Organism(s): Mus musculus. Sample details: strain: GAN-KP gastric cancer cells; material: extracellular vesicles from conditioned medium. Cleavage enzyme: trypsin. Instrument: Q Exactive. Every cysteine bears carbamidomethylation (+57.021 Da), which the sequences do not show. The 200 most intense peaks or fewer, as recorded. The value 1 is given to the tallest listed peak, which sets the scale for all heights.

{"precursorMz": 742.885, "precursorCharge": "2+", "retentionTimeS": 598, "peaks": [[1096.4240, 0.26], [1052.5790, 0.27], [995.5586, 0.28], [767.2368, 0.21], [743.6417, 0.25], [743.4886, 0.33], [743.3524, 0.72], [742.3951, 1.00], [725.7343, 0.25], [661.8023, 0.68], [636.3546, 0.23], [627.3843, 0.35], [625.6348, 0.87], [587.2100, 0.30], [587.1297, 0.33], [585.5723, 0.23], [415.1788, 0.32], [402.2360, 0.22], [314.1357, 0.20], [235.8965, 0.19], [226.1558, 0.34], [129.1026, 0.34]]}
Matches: {"[Acetyl]-STTTGPEAAPKPSAK": "probable"}
Mods: acetylation on the N-terminus | Chemical formula: C63H105N17O24 | Monoisotopic mass: 1483.7518 Da | Intensity explained: 24% | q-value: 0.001 | Protein's organism: Mus musculus | Neutral mass: 1483.755 Da | Residues whose order the peaks leave open: S1-T4, P6-A9, P10-K11, P12-K15
Labelled peaks:
y1-H2O: 129.10
b3-H2O: 314.14
y4: 402.24
b4-H2O: 415.18
y6: 627.38
y10: 995.56
y11: 1052.58